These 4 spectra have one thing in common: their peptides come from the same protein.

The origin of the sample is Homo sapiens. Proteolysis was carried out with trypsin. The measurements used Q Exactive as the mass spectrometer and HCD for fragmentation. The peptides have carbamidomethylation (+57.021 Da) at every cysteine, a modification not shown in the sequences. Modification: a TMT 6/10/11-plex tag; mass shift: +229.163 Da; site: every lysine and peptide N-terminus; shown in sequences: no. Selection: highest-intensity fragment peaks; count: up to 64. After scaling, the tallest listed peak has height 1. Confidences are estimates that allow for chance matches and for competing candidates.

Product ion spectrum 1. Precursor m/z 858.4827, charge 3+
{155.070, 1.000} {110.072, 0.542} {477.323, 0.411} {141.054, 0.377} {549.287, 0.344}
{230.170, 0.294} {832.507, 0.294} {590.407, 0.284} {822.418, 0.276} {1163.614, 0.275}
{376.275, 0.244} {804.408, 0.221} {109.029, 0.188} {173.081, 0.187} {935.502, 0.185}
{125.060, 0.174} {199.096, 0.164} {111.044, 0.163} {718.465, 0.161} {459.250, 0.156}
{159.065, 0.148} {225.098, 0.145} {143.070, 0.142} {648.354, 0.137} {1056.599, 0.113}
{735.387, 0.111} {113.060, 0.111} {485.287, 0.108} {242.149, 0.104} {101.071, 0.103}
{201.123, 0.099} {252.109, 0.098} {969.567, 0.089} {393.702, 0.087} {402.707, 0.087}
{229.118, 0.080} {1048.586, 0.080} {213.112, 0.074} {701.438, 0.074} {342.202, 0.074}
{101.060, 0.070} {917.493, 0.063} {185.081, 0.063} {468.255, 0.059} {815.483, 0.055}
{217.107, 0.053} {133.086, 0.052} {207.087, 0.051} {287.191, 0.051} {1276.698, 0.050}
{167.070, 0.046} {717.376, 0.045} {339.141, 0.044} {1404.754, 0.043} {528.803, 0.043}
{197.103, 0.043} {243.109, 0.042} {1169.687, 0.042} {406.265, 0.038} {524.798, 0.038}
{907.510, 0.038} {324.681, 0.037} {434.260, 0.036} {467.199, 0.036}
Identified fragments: 101.071 [immonium Q], 110.072 [immonium H], 197.103 [int SH-28], 201.123 [int SI], 207.087 [int SH-18], 225.098 [int SH], 229.118 [int LD], 230.170 [whole tag], 242.149 [int LQ], 243.109 [int NQ], 252.109 [int HN], 287.191 [b1], 339.141 [int SHN], 342.202 [int ILD], 376.275 [y1], 406.265 [a2], 434.260 [b2], 467.199 [int SHNQ], 477.323 [y2], 485.287 [y6(2+)], 528.803 [y7(2+)], 549.287 [b3], 590.407 [y3], 648.354 [b4], 701.438 [y4-17], 717.376 [b5-18], 718.465 [y4], 735.387 [b5], 804.408 [b6-18], 815.483 [y5-17], 822.418 [b6], 832.507 [y5], 907.510 [a7], 917.493 [b7-18], 935.502 [b7], 969.567 [y6], 1048.586 [b8], 1056.599 [y7], 1163.614 [b9], 1169.687 [y8], 1276.698 [b10], 1404.754 [b11]
Call: GFDVSSILDLQLSHNQLTK
Estimated probability: 99%

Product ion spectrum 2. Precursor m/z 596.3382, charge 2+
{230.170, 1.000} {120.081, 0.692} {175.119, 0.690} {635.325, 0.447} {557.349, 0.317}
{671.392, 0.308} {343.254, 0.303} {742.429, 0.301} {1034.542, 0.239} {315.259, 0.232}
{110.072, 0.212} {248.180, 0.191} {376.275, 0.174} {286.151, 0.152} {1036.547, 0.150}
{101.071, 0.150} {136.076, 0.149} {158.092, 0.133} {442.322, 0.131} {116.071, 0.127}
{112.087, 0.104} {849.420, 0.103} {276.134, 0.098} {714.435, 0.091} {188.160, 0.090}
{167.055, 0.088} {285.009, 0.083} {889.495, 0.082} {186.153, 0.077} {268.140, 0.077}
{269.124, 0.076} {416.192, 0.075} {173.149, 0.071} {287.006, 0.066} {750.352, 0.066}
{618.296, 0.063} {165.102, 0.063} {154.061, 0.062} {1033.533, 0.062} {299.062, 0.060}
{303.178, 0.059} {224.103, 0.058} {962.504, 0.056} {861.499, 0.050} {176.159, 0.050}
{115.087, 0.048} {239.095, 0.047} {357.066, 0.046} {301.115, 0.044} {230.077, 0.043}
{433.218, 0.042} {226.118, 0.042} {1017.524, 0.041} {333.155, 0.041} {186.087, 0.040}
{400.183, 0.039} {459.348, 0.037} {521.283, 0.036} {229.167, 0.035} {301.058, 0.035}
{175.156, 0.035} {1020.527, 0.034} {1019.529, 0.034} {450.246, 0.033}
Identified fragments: 101.071 [immonium Q], 112.087 [immonium R-17], 120.081 [immonium F], 158.092 [y1-17], 175.119 [y1], 186.087 [int NA], 230.077 [int DN], 230.170 [whole tag], 276.134 [int FQ], 286.151 [y2-17], 301.115 [int DNA], 303.178 [y2], 315.259 [a1], 333.155 [int NAF], 343.254 [b1], 400.183 [int VDNA], 433.218 [y3-17], 442.322 [b2], 450.246 [y3], 521.283 [y4], 557.349 [b3], 618.296 [y5-17], 635.325 [y5], 671.392 [b4], 714.435 [a5], 742.429 [b5], 750.352 [y6], 849.420 [y7], 861.499 [a6], 889.495 [b6]
Call: LVDNAFQR
Estimated probability: 99%

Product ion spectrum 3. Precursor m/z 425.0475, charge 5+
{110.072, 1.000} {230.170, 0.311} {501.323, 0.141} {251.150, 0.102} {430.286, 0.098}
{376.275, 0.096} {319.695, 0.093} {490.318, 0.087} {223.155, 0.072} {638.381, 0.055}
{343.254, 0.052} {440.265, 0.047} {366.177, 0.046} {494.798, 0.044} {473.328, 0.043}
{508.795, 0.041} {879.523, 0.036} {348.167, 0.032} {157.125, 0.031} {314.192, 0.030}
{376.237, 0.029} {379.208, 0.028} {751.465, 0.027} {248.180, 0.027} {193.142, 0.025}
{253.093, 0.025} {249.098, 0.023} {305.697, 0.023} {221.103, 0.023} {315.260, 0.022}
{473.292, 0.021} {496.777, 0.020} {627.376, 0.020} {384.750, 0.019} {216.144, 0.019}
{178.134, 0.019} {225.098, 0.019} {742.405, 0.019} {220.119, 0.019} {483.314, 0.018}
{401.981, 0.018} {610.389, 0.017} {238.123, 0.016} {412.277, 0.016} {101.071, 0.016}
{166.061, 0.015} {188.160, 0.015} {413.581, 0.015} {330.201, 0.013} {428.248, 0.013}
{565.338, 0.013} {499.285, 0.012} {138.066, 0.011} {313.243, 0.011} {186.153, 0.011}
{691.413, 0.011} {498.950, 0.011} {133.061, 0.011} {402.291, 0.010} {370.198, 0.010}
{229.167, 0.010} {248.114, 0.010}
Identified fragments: 101.071 [immonium Q], 110.072 [immonium H], 223.155 [int HL-28], 225.098 [int DH-28], 230.170 [whole tag], 251.150 [int HL], 253.093 [int DH], 314.192 [y3(2+)], 315.260 [a1], 319.695 [b4(2+)], 343.254 [b1], 366.177 [int HLD], 376.237 [b5(2+)], 376.275 [y1], 379.208 [int HLQ], 402.291 [a2], 412.277 [b2-18], 428.248 [y5(2+)], 430.286 [b2], 440.265 [b6(2+)], 473.292 [y2-17], 473.328 [a3], 483.314 [b3-18], 490.318 [y2], 496.777 [y6(2+)], 498.950 [b11(3+)], 499.285 [b11(3+)+i], 501.323 [b3], 508.795 [b7(2+)], 565.338 [b8(2+)], 610.389 [a4], 627.376 [y3], 638.381 [b4], 742.405 [y4], 751.465 [b5], 879.523 [b6]
Call: ISAHLQHLHLDHNK
Estimated probability: 99%

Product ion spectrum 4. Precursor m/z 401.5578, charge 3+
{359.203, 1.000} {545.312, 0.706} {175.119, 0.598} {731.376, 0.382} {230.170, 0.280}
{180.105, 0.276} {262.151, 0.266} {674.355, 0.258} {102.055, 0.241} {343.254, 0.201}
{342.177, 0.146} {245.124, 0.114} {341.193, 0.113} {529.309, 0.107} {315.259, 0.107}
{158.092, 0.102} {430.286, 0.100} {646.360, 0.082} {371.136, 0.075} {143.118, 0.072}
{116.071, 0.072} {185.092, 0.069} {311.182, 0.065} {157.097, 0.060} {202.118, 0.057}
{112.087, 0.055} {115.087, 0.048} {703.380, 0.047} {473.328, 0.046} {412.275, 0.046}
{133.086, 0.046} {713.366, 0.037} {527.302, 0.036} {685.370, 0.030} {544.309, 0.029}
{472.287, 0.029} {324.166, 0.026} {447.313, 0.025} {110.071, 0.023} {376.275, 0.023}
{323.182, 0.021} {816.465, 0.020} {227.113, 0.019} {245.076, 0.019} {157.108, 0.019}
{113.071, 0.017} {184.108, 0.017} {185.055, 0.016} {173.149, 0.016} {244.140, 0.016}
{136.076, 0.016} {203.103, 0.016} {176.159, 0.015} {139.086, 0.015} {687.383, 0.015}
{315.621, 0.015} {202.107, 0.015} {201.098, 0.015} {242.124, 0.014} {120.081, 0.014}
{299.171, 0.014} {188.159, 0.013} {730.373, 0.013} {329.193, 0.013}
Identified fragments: 102.055 [immonium E], 112.087 [immonium R-17], 157.097 [int PS-28], 157.108 [y1-18], 158.092 [y1-17], 175.119 [y1], 180.105 [y3(2+)], 185.092 [int PS], 230.170 [whole tag], 244.140 [y2-18], 245.076 [int DE], 245.124 [y2-17], 262.151 [y2], 315.259 [a1], 341.193 [y3-18], 342.177 [y3-17], 343.254 [b1], 359.203 [y3], 412.275 [b2-18], 430.286 [b2], 472.287 [y4], 527.302 [b3-18], 529.309 [y5], 545.312 [b3], 646.360 [a4], 674.355 [b4], 703.380 [a5], 713.366 [b5-18], 731.376 [b5]
Call: LSDEGLPSR
Estimated probability: 99%

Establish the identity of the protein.
Keratocan (KERA, O60938).

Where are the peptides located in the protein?
LVDNAFQR (178-185), LSDEGLPSR (249-257), GFDVSSILDLQLSHNQLTK (258-276), ISAHLQHLHLDHNK (280-293).

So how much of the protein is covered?
Out of 352 residues, 50; that is 14%.